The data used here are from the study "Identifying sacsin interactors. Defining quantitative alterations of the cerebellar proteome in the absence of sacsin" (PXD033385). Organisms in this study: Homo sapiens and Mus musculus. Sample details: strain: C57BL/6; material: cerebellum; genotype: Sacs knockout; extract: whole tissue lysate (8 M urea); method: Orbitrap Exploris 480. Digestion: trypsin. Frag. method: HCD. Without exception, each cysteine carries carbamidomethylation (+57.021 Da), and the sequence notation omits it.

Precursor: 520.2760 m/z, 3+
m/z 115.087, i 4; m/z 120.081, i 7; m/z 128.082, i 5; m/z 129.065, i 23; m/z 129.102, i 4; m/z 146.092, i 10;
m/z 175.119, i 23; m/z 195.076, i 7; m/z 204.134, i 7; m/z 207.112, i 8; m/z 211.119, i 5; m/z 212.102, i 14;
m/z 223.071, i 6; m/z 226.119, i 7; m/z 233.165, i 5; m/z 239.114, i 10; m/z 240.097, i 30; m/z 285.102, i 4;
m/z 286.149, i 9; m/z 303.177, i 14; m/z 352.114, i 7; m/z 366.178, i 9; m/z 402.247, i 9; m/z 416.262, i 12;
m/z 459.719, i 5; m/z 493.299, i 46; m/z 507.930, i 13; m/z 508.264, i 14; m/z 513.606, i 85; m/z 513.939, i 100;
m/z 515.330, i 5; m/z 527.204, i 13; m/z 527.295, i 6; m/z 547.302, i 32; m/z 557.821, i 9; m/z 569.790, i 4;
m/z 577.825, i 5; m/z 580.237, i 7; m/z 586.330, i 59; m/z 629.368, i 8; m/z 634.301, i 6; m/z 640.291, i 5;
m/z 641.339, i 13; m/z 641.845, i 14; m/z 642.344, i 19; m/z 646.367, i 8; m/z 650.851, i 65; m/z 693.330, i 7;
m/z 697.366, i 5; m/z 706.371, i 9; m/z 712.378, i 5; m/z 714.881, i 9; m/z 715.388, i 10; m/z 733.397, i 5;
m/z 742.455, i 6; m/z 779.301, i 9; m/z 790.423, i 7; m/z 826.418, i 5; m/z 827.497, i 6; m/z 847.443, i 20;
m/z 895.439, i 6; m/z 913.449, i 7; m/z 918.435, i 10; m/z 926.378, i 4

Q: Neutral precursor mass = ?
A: 1557.806 Da, found by subtracting 1.00728 from the m/z and multiplying the difference by 3.

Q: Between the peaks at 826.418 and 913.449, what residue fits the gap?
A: Taking the difference yields 87.031, in agreement with serine (S), residue mass 87.032.

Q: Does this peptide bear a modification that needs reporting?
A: No, nothing to report.

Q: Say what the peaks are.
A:
175.119: y1
286.149: b2
303.177: y2
416.262: y3
527.295: b4
547.302: y4
641.339: b5
646.367: y5
712.378: b6
715.388: y13 2+
733.397: y6
790.423: y7
826.418: b8
847.443: y8
895.439: b9-H2O
913.449: b9

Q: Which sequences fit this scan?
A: ERIQNAGGSVMIQR
Est. probability: 0.99
Likely co-fragmented peptide: QQEGESRLNLVQR (3+), giving y3 402.247, y4 515.330, y5 629.368, y6 742.455